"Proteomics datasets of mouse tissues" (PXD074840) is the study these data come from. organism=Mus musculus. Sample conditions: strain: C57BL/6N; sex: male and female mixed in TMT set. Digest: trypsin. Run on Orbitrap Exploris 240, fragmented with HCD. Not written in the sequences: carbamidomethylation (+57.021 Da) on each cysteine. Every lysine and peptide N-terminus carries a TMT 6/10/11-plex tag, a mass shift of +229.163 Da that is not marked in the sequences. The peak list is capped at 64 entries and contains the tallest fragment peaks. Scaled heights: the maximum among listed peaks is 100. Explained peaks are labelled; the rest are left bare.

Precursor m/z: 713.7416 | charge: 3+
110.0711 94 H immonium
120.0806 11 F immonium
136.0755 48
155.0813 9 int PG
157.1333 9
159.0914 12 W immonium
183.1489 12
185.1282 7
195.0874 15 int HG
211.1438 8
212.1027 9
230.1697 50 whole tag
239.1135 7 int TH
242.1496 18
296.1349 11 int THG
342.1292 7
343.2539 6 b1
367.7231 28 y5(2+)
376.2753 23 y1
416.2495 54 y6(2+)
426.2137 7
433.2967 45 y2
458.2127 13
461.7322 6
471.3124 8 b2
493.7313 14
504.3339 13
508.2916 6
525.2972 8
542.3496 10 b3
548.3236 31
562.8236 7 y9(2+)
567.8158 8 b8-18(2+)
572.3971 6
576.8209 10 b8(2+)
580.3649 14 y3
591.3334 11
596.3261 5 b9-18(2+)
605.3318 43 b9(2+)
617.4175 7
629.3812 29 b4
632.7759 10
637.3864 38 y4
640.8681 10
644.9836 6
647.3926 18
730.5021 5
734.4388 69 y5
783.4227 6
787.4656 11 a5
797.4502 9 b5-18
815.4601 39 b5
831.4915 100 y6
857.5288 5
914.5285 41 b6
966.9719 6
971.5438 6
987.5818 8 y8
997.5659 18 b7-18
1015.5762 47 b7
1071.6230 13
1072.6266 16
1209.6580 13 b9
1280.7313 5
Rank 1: LQASWVTHGVPPGFGK
P(correct): 99%
Modified residues: only the fixed ones; Theoretical neutral mass: 2138.2042 Da; Error: -0.6 ppm; Cleavages seen: 15 of 15; Order not shown by the fragments: none